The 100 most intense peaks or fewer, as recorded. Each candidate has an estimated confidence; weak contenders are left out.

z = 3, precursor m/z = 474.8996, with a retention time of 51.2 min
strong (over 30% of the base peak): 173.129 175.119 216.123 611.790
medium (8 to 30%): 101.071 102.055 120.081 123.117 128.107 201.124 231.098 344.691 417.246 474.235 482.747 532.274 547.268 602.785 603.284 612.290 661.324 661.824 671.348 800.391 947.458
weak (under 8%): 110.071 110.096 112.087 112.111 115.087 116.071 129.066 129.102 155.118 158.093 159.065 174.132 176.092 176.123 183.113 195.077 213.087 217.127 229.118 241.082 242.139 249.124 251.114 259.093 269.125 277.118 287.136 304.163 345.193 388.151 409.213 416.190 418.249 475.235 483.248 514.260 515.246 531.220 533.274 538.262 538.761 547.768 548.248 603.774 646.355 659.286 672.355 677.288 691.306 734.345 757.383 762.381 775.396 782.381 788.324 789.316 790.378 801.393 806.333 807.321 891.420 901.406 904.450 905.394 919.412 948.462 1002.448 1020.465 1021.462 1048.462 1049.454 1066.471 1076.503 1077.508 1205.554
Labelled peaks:
175.119 y1 +R
304.163 y2 +E
417.246 y3 +L
532.274 y4 +D
344.691 y5(2+) +R
409.213 y6(2+) +E
482.747 y7(2+) +F
547.268 y8(2+) +E
611.790 y9(2+) +E
661.324 y10(2+) +V
201.124 b2 +TV
891.420 b7
158.093 y1-NH3
287.136 y2-NH3
514.260 y4-H2O
515.246 y4-NH3
671.348 y5-NH3
800.391 y6-NH3
947.458 y7-NH3
1076.503 y8-NH3
538.262 y8-H2O(2+)
1205.554 y9-NH3
602.785 y9-H2O(2+)
183.113 b2-H2O
173.129 a2
229.118 VE internal
231.098 EE-CO internal
241.082 EE-H2O internal
249.124 EF-CO internal
259.093 EE internal
277.118 EF internal
548.248 FERD internal
102.055 imm E
112.087 imm R-NH3
120.081 imm F
174.132 a2 13C
176.123 y1 13C
345.193 y5(2+) 13C
418.249 y3 13C
483.248 y7(2+) 13C
533.274 y4 13C
538.761 y8-H2O(2+) 13C
547.768 y8(2+) 13C
603.284 y9-H2O(2+) 13C
612.290 y9(2+) 13C
661.824 y10(2+) 13C
672.355 y5-NH3 13C
801.393 y6-NH3 13C
948.462 y7-NH3 13C
1077.508 y8-NH3 13C
Top hit: TVEEFERDLER - 0.99
PTMs: none
Theoretical neutral mass: 1421.6787 Da
Intensity explained: 71%

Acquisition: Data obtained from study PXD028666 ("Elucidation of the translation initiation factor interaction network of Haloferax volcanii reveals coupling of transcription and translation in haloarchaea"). The sample under study is from Haloferax volcanii. Sample details: material: cytoplasmic extract, nickel affinity eluate; extract: His6-tag co-affinity isolation, tryptic digest. Enzyme used for proteolysis: trypsin. Acquisition details: instrument LTQ Orbitrap Velos, fragmentation HCD.